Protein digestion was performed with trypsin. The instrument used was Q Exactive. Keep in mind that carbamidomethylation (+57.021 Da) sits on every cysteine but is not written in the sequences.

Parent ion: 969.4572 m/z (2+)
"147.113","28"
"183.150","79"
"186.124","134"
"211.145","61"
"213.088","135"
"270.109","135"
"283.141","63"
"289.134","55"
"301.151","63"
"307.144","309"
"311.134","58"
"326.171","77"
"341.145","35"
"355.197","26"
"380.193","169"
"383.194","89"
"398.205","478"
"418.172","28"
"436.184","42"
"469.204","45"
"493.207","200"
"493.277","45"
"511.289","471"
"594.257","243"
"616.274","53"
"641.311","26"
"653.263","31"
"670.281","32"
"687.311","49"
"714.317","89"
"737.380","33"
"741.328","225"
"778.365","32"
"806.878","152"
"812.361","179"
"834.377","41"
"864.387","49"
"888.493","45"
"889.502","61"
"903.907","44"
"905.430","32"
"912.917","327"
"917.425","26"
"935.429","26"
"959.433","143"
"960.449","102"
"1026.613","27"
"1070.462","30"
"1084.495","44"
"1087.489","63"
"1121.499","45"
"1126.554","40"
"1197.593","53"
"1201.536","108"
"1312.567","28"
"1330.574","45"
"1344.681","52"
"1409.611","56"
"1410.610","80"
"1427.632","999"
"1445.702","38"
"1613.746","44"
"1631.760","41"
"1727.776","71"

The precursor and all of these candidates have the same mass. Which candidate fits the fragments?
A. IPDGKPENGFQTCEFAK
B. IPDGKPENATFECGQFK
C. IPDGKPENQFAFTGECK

C, IPDGKPENQFAFTGECK.

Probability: 0.99
Annotated peaks: y1 = 147.113; a2 = 183.150; internal GK = 186.124; b2 = 211.145; internal PD = 213.088; internal PDG = 270.109; y2-H2O = 289.134; internal DGK = 301.151; y2 = 307.144; b3 = 326.171; internal PEN = 341.145; a4 = 355.197; b4 = 383.194; internal PDGK = 398.205; y3-H2O = 418.172; y3 = 436.184; internal PENQ = 469.204; y4 = 493.207; b5-H2O = 493.277; b5 = 511.289; y5 = 594.257; internal PENQF = 616.274; internal PENQFA = 687.311; y12(2+) = 714.317; b7 = 737.380; y6 = 741.328; y13(2+) = 778.365; y14(2+) = 806.878; y7 = 812.361; y15(2+) = 864.387; y16-H2O(2+) = 903.907; y16(2+) = 912.917; y8 = 959.433; precursor-H2O(2+) = 960.449; y9-NH3 = 1070.462; y9 = 1087.489; b10 = 1126.554; b11 = 1197.593; y10 = 1201.536; y11-H2O = 1312.567; y11 = 1330.574; y12-H2O = 1409.611; y12-NH3 = 1410.610; y12 = 1427.632; b13 = 1445.702; b15-H2O = 1613.746; b15 = 1631.760; y15 = 1727.776